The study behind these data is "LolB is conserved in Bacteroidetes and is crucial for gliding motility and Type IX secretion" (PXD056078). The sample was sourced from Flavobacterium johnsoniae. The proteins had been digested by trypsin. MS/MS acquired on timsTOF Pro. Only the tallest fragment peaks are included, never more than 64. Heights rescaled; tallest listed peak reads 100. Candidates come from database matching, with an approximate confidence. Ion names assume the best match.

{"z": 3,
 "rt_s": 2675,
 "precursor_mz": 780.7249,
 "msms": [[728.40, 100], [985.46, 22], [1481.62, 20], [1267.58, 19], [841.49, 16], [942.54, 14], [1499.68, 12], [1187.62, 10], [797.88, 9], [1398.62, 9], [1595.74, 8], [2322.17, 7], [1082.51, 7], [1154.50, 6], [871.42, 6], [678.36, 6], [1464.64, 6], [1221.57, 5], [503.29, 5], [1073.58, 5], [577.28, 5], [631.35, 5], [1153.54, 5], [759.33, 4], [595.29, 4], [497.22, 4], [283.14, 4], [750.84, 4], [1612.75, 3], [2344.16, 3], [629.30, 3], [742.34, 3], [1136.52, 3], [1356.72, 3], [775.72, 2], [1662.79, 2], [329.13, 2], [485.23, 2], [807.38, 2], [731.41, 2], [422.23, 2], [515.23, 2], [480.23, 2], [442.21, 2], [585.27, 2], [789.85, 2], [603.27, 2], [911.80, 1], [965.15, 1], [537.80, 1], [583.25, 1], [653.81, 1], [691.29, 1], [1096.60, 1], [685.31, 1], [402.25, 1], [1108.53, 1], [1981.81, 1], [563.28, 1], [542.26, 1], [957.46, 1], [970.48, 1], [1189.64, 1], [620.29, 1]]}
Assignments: [(283.14, "int. NPA"), (402.25, "y3"), (480.23, "b4"), (503.29, "y4"), (515.23, "int. PANMT"), (577.28, "b10(2+)"), (631.35, "y5"), (678.36, "y12(2+)"), (728.40, "y6"), (797.88, "b14-H2O(2+)"), (841.49, "y7"), (871.42, "b7"), (942.54, "y8"), (957.46, "a8"), (985.46, "b8"), (1073.58, "y9"), (1082.51, "b9"), (1136.52, "b10-NH3"), (1153.54, "b10"), (1187.62, "y10"), (1267.58, "b11"), (1398.62, "b12"), (1499.68, "b13"), (1595.74, "b14-NH3"), (1612.75, "b14")]
Proposed sequence: GWHVDYINPANMTIPQTNLR (0.99)
Mods: none; Theoretical neutral mass: 2339.1481 Da; Error: +2.0 ppm; Bond coverage: 12 of 19; Measured neutral mass: 2339.153 Da; Order taken from the database: G1-V4, D5-I7, N18-R20